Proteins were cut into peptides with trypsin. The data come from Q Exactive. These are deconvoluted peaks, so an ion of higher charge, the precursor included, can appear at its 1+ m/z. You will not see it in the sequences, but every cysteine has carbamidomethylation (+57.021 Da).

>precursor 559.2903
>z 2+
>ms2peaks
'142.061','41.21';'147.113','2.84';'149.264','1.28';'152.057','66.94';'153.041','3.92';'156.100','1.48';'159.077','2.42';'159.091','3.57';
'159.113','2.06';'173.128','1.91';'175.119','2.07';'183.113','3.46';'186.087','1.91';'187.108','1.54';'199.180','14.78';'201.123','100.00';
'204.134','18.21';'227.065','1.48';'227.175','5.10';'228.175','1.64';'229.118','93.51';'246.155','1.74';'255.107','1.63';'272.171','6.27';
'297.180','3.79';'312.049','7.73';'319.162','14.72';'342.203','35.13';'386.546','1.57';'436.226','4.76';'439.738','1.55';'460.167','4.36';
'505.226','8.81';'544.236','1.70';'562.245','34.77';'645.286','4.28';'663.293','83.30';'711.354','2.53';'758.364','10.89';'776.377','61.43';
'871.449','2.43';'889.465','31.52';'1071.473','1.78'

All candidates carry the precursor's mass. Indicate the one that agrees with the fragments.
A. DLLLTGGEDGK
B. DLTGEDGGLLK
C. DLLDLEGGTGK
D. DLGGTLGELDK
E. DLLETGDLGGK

The answer is A, DLLLTGGEDGK.

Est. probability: 99%
Peak annotations: 147.113 [y1], 159.077 [int. TG], 187.108 [y2-NH3], 199.180 [int. LL-CO], 201.123 [a2], 204.134 [y2], 227.175 [int. LL], 229.118 [b2], 319.162 [y3], 342.203 [b3], 436.226 [y9-H2O++], 505.226 [y5], 544.236 [y6-H2O], 562.245 [y6], 645.286 [y7-H2O], 663.293 [y7], 758.364 [y8-H2O], 776.377 [y8], 871.449 [y9-H2O], 889.465 [y9]